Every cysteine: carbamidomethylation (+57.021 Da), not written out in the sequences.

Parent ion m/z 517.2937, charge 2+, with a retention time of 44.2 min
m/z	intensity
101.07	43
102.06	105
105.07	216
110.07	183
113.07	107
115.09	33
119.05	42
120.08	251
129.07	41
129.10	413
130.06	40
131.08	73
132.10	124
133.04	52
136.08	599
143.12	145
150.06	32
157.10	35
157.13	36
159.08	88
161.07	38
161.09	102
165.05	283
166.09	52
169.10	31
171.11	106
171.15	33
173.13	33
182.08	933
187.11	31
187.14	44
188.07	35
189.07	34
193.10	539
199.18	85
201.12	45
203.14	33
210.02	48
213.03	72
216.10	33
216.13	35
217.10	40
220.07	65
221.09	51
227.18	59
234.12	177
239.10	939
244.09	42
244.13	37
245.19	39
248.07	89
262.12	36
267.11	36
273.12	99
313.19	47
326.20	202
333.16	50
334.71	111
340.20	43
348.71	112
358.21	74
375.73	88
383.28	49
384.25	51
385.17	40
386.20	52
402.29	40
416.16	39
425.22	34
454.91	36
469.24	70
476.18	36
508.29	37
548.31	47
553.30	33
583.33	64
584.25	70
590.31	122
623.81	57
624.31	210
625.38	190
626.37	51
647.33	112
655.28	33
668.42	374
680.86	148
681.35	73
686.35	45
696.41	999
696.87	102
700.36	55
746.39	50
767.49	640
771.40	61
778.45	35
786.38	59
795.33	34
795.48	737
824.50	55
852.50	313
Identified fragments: 182.08 = y1 | 239.10 = y2 | 227.18 = b2 | 383.28 = b3 | 625.38 = b6 | 313.19 = b6 2+ | 696.41 = b7 | 348.71 = b7 2+ | 795.48 = b8 | 852.50 = b9 | 221.09 = y2-H2O | 340.20 = b7-NH3 2+ | 778.45 = b8-NH3 | 199.18 = a2 | 668.42 = a7 | 767.49 = a8 | 508.29 = p-H2O 2+ | 136.08 = immonium Y
Peptide call: LLRGANAVGY
Estimated confidence: secure
Also possible: none
PTMs: none
Molecular formula: C46H76N14O13
Explained intensity: 48%
Backbone bonds with an ion: 6 of 9
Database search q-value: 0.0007
Taxon: Homo sapiens
Precursor neutral mass: 1032.573 Da
Cleavage: one end was not made by the enzyme
Residues whose order the peaks leave open: G4-N6

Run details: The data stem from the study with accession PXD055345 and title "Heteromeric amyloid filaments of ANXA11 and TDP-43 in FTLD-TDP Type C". Sample species: Homo sapiens. Experimental condition: material: prefrontal cortex, sarkosyl-insoluble filament extract; clinical group: FTLD-TDP type C; extract: sarkosyl-insoluble, chymotrypsin digest; fraction: 1. Proteolysis was carried out with chymotrypsin. MS/MS on Q Exactive Plus, fragmentation by HCD.